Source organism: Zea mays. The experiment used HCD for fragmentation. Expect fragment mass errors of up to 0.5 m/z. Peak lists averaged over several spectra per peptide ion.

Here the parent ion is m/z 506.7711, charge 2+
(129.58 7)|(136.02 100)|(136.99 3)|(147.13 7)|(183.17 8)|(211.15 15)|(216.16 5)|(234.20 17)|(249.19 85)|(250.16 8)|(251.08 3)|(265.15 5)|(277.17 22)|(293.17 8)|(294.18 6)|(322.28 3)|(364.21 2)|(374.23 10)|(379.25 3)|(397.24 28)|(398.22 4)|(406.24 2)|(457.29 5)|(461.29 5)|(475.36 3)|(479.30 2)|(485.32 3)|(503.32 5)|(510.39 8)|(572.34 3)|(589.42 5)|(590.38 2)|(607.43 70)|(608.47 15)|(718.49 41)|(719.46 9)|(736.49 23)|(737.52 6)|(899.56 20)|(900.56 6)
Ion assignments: [(136.02, "imm. Y"), (147.13, "y1"), (216.16, "y2-H2O"), (234.20, "y2"), (249.19, "a2"), (277.17, "b2"), (379.25, "y3-H2O"), (397.24, "y3"), (398.22, "y3 isotope"), (406.24, "b3"), (475.36, "a4"), (485.32, "b4-H2O"), (503.32, "b4"), (510.39, "y4"), (589.42, "y5-H2O"), (607.43, "y5"), (608.47, "y5 isotope"), (736.49, "y6"), (737.52, "y6 isotope"), (899.56, "y7"), (900.56, "y7 isotope")]
Top candidate: LYEPLYSK
Assignment confidence: 0.99
Calculated mass: 1011.5277 Da
Bond coverage: 7 of 7
Residues the ladder does not order: none